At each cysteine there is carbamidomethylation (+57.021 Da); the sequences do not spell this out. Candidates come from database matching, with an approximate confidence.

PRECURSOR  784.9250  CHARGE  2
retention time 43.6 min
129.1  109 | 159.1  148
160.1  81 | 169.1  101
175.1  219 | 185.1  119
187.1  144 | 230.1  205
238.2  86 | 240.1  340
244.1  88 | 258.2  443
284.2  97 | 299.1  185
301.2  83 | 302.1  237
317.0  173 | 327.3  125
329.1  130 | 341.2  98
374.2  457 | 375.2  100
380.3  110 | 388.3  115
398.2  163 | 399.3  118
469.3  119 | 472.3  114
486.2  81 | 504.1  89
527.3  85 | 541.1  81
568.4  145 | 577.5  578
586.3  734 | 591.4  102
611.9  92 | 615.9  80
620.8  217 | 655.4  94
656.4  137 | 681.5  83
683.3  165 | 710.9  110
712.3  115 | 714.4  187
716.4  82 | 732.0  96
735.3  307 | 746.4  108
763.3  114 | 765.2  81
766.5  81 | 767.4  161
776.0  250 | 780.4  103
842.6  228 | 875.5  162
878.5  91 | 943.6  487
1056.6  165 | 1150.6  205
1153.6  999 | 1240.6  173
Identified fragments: 175.1 y1, 374.2 y3, 586.3 y5, 714.4 y6, 842.6 y7, 943.6 y8, 1056.6 y9, 1153.6 y10, 577.5 y10^2, 1240.6 y11, 620.8 y11^2, 656.4 y12^2, 735.3 y14^2, 187.1 b2, 258.2 b3, 329.1 b4, 169.1 b2-H2O, 240.1 b3-H2O, 398.2 b5-H2O, 159.1 a2, 230.1 a3, 301.2 a4, 388.3 a5, 472.3 y8^2 or y4-NH3, 568.4 y5-H2O or y10-H2O^2, 776.0 prec-H2O^2, 375.2 y3 M+1
Candidate peptides:
- VSAASPLTQKPDQAR | 99%
Theoretical neutral mass: 1567.8318 Da
Mass error: +2.3 ppm
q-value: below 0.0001

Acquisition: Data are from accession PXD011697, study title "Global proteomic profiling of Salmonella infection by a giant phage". Taxonomy: Salmonella phage SPN3US. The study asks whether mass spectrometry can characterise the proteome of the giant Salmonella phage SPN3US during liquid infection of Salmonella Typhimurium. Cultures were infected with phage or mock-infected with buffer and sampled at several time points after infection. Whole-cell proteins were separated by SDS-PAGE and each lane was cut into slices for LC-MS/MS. Experimental condition: material: cells; medium: M9CA medium with glucose. enzyme=trypsin. Note that the instrument was Orbitrap Fusion Lumos. Fragment masses are of low resolution, good to about 0.5 m/z.